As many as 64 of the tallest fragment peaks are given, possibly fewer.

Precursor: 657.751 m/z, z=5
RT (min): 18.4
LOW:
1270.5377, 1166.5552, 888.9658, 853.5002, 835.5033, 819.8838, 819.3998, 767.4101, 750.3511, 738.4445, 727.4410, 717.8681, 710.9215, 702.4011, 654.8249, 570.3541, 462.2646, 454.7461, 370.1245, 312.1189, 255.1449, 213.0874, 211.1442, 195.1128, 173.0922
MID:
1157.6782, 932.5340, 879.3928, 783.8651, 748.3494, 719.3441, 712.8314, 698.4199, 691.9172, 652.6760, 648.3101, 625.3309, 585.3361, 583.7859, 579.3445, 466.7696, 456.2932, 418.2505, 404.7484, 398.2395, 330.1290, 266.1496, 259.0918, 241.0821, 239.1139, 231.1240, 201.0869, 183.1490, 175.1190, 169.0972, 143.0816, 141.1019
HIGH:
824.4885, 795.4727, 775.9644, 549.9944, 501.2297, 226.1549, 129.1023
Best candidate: AAPKPKQEEAEEEEAPPAPKPKHPLEALPR
How sure: firm
Calculated mass: 3283.7201 Da; Cleavages seen: 15 of 29; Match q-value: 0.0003; Neutral mass: 3283.719 Da
Fragment matches:
m/z 175.1190: y1
m/z 456.2932: y4
m/z 585.3361: y5
m/z 698.4199: y6
m/z 795.4727: y7
m/z 398.2395: y7 2+
m/z 932.5340: y8
m/z 466.7696: y8 2+
m/z 1157.6782: y10
m/z 579.3445: y10 2+
m/z 691.9172: y12 2+
m/z 727.4410: y13 2+
m/z 775.9644: y14 2+
m/z 824.4885: y15 2+
m/z 549.9944: y15 3+
m/z 143.0816: b2
m/z 654.8249: b12 2+
m/z 719.3441: b13 2+
m/z 783.8651: b14 2+
m/z 255.1449: y2-NH3
m/z 141.1019: internal-AP-CO
m/z 169.0972: internal-AP
m/z 173.0922: internal-EA-CO
m/z 183.1490: internal-PL-CO
m/z 195.1128: internal-PP
m/z 201.0869: internal-EA
m/z 211.1442: internal-PL
m/z 226.1549: internal-PK
m/z 241.0821: internal-EE-H2O
m/z 259.0918: internal-EE
m/z 266.1496: internal-APP
m/z 312.1189: internal-EEA-H2O
m/z 330.1290: internal-EEA

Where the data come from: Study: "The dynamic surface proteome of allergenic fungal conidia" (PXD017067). Conditions of this sample: organism: Alternaria alternata; material: resting conidia. Proteolysis: trypsin. Acquired on Q Exactive.